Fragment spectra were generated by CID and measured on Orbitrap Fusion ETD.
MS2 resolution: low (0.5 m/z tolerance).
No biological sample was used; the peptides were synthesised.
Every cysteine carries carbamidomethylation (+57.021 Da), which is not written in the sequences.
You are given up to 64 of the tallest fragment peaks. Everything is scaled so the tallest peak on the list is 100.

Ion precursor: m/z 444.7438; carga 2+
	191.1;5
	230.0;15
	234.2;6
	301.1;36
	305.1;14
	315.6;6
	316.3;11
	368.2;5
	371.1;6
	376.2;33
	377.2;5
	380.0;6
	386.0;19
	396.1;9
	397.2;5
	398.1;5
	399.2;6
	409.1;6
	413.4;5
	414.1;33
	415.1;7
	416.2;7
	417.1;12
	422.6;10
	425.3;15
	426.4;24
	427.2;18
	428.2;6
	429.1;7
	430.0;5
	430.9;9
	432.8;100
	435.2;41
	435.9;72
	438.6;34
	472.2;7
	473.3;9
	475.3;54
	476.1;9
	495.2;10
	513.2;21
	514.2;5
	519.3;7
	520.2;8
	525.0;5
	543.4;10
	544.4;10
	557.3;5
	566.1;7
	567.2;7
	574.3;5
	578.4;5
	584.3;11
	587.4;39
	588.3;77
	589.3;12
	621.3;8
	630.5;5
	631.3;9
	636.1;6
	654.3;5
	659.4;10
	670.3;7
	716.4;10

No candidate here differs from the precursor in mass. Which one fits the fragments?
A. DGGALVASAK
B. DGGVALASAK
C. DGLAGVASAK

Which one? A, DGGALVASAK. Match counts for b and y ions: 11 for A, 7 for B and 7 for C.

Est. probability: 0.99
Annotated peaks: y6 = 588.3, prec-H2O^2 = 435.9, y5 = 475.3, b4 = 301.1, y4 = 376.2, b5 = 414.1, b6 = 513.2, b3 = 230.0, y3 = 305.1, y6+i = 589.3, b7 = 584.3, b6-H2O = 495.2, y8 = 716.4, y7 = 659.4, b5-H2O = 396.1, y5+i = 476.1, b5+i = 415.1, b6+i = 514.2, y4+i = 377.2